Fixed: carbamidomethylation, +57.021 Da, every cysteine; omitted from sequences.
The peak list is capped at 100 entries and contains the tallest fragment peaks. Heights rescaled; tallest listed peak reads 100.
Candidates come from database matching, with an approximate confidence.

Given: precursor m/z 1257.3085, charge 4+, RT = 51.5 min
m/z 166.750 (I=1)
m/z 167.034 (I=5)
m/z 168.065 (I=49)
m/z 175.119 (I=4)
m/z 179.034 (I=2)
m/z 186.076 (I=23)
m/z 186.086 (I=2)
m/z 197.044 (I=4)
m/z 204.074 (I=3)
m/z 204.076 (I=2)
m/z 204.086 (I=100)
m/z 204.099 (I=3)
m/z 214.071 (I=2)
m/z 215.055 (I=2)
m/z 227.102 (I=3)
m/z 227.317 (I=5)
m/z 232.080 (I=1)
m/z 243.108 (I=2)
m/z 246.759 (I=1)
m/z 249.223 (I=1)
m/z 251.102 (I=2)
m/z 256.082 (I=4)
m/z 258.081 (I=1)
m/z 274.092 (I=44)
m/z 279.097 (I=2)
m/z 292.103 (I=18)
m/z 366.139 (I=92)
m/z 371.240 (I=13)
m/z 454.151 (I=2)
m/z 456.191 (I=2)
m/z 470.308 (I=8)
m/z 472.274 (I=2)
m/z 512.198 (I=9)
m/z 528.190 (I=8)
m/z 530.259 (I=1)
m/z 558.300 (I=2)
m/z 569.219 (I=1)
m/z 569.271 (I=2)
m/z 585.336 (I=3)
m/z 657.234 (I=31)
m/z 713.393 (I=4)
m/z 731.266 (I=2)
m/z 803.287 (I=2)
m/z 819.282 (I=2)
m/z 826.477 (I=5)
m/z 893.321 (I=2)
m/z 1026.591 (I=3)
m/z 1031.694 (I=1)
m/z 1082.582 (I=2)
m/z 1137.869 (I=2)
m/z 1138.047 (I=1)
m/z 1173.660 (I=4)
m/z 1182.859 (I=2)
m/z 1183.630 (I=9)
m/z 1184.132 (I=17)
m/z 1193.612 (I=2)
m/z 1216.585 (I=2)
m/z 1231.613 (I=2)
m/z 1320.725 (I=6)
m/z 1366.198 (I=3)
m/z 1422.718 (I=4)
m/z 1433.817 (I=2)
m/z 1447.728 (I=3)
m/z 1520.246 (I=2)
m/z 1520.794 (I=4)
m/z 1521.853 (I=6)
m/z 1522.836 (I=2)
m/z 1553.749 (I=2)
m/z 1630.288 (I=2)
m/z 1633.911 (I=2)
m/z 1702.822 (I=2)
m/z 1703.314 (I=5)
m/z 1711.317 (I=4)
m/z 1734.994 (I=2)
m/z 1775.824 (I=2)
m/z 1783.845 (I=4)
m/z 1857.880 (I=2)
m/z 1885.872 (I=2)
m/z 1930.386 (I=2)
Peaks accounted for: 175.119 (y1 +R); 371.240 (y3 +PV); 470.308 (y4 +V); 585.336 (y5 +D); 713.393 (y6 +Q); 826.477 (y7 +L); 1026.591 (y9 +TV); 1173.660 (y10 +F); 1320.725 (y11 +F); 1433.817 (y12 +L); 1633.911 (y14 +LS); 1734.994 (y15 +T); 530.259 (b5); 168.065 (oxonium HexNAc-2H2O); 186.076 (oxonium HexNAc-H2O); 204.086 (oxonium HexNAc); 274.092 (oxonium NeuAc-H2O); 292.103 (oxonium NeuAc); 366.139 (oxonium HexHexNAc); 512.198 (oxonium HexHexNAcFuc); 528.190 (oxonium Hex2HexNAc); 657.234 (oxonium HexHexNAcNeuAc); 1183.630 (Y1^2); 1366.198 (Y3^2); 243.108 (internal-NQ); 1184.132 (Y1^2 iso1)
Likeliest peptide: VSNQTLSLFFTVLQDVPVR with an N-glycan of about 2862 Da, composition not settled, taking the precursor as the M+1 isotope peak (90%)
Neutral mass: 5025.205 Da

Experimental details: Recorded for this sample: material: plasma. Protease: trypsin. Ions fragmented via HCD.